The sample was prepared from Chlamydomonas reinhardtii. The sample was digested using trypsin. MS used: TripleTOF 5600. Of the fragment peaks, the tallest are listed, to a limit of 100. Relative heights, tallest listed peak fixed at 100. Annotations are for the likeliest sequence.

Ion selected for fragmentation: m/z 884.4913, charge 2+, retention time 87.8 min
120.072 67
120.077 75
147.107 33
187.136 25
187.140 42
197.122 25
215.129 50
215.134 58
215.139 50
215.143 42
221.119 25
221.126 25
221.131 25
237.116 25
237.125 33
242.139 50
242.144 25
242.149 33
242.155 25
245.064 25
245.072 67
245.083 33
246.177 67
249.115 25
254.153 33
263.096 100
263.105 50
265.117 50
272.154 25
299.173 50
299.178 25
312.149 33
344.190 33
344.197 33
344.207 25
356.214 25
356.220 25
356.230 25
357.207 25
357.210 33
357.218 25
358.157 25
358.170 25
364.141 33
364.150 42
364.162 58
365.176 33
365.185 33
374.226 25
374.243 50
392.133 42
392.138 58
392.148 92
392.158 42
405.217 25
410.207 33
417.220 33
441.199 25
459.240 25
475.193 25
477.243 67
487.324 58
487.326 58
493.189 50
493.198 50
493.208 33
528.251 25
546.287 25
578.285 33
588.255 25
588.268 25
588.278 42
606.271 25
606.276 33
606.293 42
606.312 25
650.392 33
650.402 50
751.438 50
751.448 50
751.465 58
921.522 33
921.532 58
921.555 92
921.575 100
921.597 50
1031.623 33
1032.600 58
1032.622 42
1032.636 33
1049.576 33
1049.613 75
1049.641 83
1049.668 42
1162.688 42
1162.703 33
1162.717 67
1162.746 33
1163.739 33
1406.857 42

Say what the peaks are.
m/z 1049.613: y(9)
m/z 246.177: y(2)
m/z 477.243: b(4)
m/z 487.324: y(4)
m/z 921.532: y(8)
m/z 215.139: b(2)
m/z 374.243: y(3)
m/z 751.438: y(6)
m/z 187.140: a(2)
m/z 1162.688: y(10)
m/z 344.197: b(3)-H2O
m/z 357.210: y(3)-NH3
m/z 578.285: a(5)
m/z 606.276: b(5)
m/z 650.392: y(5)
m/z 356.230: y(3)-H2O
m/z 588.268: b(5)-H2O

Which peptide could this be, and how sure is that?
LTFDEIQGLTYLQVK, almost certain, 99%